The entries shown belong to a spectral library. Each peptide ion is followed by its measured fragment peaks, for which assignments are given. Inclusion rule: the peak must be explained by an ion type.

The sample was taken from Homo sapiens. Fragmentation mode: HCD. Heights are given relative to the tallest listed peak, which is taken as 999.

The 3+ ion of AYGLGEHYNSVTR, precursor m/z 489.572
mass=110.071, height=135 = immonium H
mass=136.076, height=999 = immonium Y
mass=143.118, height=102 = internal-GL-28
mass=171.113, height=65 = internal-GL
mass=175.119, height=101 = y1
mass=187.071, height=44 = internal-GE
mass=207.113, height=793 = a2
mass=228.134, height=53 = internal-GLG
mass=235.107, height=131 = b2
mass=259.140, height=42 = y2-17
mass=273.134, height=40 = internal-HY-28
mass=276.166, height=56 = y2
mass=292.129, height=92 = b3
mass=301.129, height=50 = internal-HY
mass=306.119, height=55 = internal-GEH-18
mass=324.129, height=74 = internal-GEH
mass=438.719, height=284 = y7^2
mass=462.268, height=104 = y4
mass=494.236, height=81 = y8-18^2
mass=531.751, height=174 = y9^2
mass=559.284, height=37 = y5-17
mass=576.309, height=260 = y5
mass=588.294, height=48 = y10^2
mass=607.798, height=33 = y11-18^2
mass=608.295, height=35 = y11-17^2
mass=616.804, height=330 = y11^2
mass=739.372, height=441 = y6
mass=876.431, height=188 = y7
mass=1062.492, height=80 = y9
ID confidence: almost certain, 99%

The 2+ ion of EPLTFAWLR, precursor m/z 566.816
mass=120.082, height=210 = immonium F
mass=175.121, height=319 = y1
mass=187.146, height=261 = internal-LT-28
mass=197.130, height=157 = internal-LT-18
mass=199.109, height=74 = a2
mass=209.094, height=289 = b2-18
mass=215.141, height=155 = internal-LT
mass=271.179, height=84 = y2-17
mass=288.205, height=256 = y2
mass=423.228, height=243 = b4-18
mass=457.257, height=61 = y3-17
mass=474.287, height=390 = y3
mass=545.324, height=979 = y4
mass=692.393, height=999 = y5
mass=793.441, height=651 = y6
mass=906.528, height=331 = y7
ID confidence: almost certain, 99%

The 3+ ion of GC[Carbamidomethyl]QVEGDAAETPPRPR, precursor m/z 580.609
mass=190.064, height=81 = a2
mass=200.140, height=61 = internal-QV-28
mass=218.059, height=217 = b2
mass=228.134, height=35 = internal-QV
mass=272.171, height=74 = y2
mass=311.693, height=54 = y5^2
mass=346.118, height=189 = b3
mass=362.216, height=111 = y6^2
mass=417.189, height=35 = a4
mass=445.184, height=62 = b4
mass=462.256, height=47 = y8^2
mass=497.774, height=348 = y9^2
mass=555.286, height=85 = y10^2
mass=583.799, height=512 = y11^2
mass=605.355, height=81 = y5-17
mass=622.379, height=129 = y5
mass=639.314, height=128 = y12-18^2
mass=648.320, height=999 = y12^2
mass=697.854, height=693 = y13^2
mass=706.396, height=35 = y6-17
mass=723.426, height=57 = y6
mass=752.876, height=114 = y14-18^2
mass=753.372, height=384 = y14-17^2
mass=761.883, height=496 = y14^2
ID confidence: almost certain, 99%